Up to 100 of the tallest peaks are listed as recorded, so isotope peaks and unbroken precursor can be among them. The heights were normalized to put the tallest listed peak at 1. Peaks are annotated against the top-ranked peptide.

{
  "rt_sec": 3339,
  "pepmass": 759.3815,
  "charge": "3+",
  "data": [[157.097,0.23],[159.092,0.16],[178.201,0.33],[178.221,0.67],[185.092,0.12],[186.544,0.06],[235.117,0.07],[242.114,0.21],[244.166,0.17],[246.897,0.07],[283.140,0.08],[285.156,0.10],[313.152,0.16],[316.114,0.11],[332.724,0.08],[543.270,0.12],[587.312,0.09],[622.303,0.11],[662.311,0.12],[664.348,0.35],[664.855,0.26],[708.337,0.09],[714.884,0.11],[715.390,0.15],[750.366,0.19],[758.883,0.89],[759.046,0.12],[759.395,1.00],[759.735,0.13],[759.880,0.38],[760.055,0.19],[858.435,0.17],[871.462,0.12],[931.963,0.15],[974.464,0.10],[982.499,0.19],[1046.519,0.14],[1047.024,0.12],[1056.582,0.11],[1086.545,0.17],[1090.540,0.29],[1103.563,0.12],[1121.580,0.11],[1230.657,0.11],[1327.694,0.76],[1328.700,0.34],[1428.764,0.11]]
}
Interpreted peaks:
- 244.166: y2 +PK
- 587.312: y5 +QQS
- 871.462: y8 +NAV
- 1056.582: y10 +GK
- 1230.657: y12 +SS
- 1327.694: y13 +P
- 664.348: y13^2
- 1428.764: y14 +T
- 714.884: y14^2
- 858.435: y16^2 +TW
- 931.963: y17^2 +F
- 982.499: y18^2 +T
- 1046.519: y20^2 +GA
- 185.092: b2 +PS
- 242.114: b3 +G
- 313.152: b4 +A
- 662.311: b7 +TFT
- 285.156: y5-H2O^2
- 157.097: a2
- 159.092: immonium W
- 664.855: y13^2 iso1
- 715.390: y14^2 iso1
- 1047.024: y20^2 iso1
- 1328.700: y13 iso1
Top candidate: PSGATFTWTPSSGKNAVQQSPK - 99%
PTMs: none | Formula: C100H154N28O33 | Precursor mass error: -0.3 ppm | Explained intensity: 45% | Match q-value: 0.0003 | Order not fixed by the main ion series: P1-S2, G13-K14, N15-V17, Q18-S20, P21-K22

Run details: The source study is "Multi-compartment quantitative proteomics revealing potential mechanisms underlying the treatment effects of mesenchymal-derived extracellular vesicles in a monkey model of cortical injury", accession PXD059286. The origin of the sample is Macaca mulatta. Conditions of this sample: material: depleted plasma; health: cortical injury of primary motor cortex; time: 14 days after injury (before second infusion). The sample was digested using trypsin. Acquisition details: instrument Orbitrap Fusion Lumos, fragmentation HCD.